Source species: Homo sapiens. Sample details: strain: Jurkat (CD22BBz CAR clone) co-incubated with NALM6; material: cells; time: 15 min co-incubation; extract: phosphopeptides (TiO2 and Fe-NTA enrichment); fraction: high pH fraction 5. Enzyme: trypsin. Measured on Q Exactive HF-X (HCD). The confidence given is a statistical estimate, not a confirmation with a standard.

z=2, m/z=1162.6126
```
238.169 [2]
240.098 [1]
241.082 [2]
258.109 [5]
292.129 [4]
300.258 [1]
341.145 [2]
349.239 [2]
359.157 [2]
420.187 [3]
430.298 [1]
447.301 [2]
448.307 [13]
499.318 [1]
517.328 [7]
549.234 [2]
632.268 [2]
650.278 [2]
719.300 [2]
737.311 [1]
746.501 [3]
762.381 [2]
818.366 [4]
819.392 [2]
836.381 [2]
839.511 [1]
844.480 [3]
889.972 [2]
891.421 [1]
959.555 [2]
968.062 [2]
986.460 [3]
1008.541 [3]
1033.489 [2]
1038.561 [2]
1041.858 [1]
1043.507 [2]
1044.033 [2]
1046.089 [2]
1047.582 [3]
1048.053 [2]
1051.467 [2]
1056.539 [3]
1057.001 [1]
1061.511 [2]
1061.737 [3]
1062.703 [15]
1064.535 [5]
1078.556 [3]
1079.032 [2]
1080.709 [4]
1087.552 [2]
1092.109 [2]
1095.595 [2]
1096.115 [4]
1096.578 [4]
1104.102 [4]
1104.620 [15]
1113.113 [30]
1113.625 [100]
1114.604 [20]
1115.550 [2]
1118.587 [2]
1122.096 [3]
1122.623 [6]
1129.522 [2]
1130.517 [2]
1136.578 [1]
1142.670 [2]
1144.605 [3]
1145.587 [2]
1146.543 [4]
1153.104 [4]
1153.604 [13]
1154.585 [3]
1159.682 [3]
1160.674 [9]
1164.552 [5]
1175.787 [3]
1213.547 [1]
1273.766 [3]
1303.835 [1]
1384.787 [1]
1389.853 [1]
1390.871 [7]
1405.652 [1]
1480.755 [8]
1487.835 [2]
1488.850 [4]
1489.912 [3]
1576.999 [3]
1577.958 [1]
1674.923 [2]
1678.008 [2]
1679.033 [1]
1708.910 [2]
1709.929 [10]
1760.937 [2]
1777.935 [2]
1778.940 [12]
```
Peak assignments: 238.169 = y2 +SK[+4.0251]; 448.307 = y4 +PL; 844.480 = y7 +PK[+4.0251]S[+79.9663]; 1160.674 = y10 +PGR[+6.0201]; 1273.766 = y11 +L; 1488.850 = y13 +SQ; 292.129 = b2 +YQ; 420.187 = b3 +Q; 549.234 = b4 +E; 650.278 = b5 +T; 737.311 = b6 +S; 836.381 = b7 +V; 1051.467 = b9 +SQ; 1164.552 = b10 +L; 1480.755 = b13 +PGR[+6.0201]; 1709.929 = b15 +PK[+4.0251]; 1044.033 = b18++ +S[+79.9663]PL; 1087.552 = b19++ +S; 430.298 = y4-H2O; 517.328 = y5-H3PO4; 746.501 = y7-H3PO4; 1062.703 = y10-H3PO4; 1142.670 = y10-H2O; 1175.787 = y11-H3PO4; 1303.835 = y12-H3PO4; 1384.787 = y12-NH3; 1390.871 = y13-H3PO4; 1678.008 = y16-H3PO4; 839.511 = y16-H3PO4++; 968.062 = y18-H3PO4++; 1008.541 = y18-NH3++; 632.268 = b5-H2O; 719.300 = b6-H2O; 818.366 = b7-H2O; 1146.543 = b10-H2O; 1778.940 = b16-H3PO4; 889.972 = b16-H3PO4++; 1038.561 = b19-H3PO4++; 1078.556 = b19-H2O++; 1079.032 = b19-NH3++; 1113.625 = p-H3PO4++; 1153.604 = p-H2O++; 240.098 = internal QE-H2O; 258.109 = internal QE; 341.145 = internal QET-H2O; 359.157 = internal QET
Plausible peptides:
* YQQETSVSQLPGR[+6.0201]PK[+4.0251]S[+79.9663]PLSK[+4.0251]	secure, 99%
Modifications: a heavy SILAC label on R13, a SILAC label on K15, phosphorylation on S16 and a SILAC label on K20; Calculated mass: 2323.2120 Da; Intensity explained: 61%; Source protein: Protein TANC2 (TANC2, Q9HCD6); Species: Homo sapiens